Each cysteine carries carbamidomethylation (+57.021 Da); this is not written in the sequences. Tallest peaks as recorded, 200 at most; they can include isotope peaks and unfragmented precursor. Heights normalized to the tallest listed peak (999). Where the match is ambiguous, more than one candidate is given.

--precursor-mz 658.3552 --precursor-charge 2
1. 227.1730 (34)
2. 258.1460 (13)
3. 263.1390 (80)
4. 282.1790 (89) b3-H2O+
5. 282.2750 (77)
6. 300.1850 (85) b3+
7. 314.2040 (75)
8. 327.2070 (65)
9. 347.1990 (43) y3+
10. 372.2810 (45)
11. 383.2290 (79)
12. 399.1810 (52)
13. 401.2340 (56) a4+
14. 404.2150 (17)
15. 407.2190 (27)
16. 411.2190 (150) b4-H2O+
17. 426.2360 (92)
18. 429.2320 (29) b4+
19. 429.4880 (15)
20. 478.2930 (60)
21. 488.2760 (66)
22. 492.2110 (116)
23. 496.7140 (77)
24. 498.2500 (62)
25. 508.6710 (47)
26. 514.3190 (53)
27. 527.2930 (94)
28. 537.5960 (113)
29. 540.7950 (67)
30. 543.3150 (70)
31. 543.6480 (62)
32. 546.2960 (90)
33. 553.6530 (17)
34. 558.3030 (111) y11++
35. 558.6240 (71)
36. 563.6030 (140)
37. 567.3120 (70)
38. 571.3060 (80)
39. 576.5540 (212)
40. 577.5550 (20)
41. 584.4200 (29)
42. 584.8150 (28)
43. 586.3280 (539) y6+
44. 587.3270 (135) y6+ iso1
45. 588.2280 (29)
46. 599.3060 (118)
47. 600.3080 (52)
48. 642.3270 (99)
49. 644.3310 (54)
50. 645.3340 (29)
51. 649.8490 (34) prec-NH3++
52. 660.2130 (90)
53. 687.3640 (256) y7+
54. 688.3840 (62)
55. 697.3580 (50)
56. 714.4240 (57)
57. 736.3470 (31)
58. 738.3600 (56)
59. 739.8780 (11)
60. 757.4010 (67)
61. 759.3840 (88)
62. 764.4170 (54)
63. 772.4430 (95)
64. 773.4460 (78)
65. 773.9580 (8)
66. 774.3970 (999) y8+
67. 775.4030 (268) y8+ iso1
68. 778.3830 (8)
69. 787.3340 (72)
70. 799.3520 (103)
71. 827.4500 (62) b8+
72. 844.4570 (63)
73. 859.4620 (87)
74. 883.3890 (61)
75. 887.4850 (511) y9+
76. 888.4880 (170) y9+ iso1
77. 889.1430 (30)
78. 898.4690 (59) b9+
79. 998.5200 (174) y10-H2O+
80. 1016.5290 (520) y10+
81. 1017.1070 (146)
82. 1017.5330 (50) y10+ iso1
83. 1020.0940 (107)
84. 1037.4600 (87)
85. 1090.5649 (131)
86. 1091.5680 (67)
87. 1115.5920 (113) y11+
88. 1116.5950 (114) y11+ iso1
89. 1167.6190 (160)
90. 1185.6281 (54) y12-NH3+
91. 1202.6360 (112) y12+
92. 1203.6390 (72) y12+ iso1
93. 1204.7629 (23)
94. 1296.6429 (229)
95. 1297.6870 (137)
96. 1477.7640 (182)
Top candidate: ISVELSTPAATAR (confident)
PTMs: none | Molecular formula: C56H98N16O20 | Error: -14.0 ppm | Share of listed intensity explained: 48% | Bonds covered: 10 of 12 | Order not fixed by the main ion series: T11-R13

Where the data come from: Digestion protease: trypsin. The peptides were measured on timsTOF Pro.